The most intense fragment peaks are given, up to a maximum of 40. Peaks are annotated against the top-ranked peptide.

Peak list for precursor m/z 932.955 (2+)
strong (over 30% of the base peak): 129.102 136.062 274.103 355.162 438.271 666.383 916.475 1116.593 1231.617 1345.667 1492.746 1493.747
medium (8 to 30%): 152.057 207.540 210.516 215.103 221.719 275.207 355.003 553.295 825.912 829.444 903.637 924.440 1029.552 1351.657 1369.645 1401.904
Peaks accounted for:
- y2 +KK, 275.207
- y3 +Y, 438.271
- y4 +D, 553.295
- y5 +L, 666.383
- y6 +Y, 829.444
- y7 +S, 916.475
- y8 +L, 1029.552
- y9 +S, 1116.593
- y10 +D, 1231.617
- y11 +N, 1345.667
- y12 +F, 1492.746
- y14^2 +GT, 825.912
- b2 +VD, 215.103
- y1-18, 129.102
- b4-18, 355.162
- prec-17^2, 924.440
- int(DGT), 274.103
- y12 13C, 1493.747
Best candidate: VDGTFNDSLSYLDYKK (0.99)
Modified residues: none; Formula: C84H125N19O29; Intensity explained: 76%; Precursor neutral mass: 1863.895 Da

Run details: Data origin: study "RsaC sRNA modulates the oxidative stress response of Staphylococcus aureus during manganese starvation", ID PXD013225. Sample source (organism): Staphylococcus aureus. Experimental condition: material: cytoplasmic proteins; method: label-free nanoLC-MS/MS. Digestion protease: trypsin.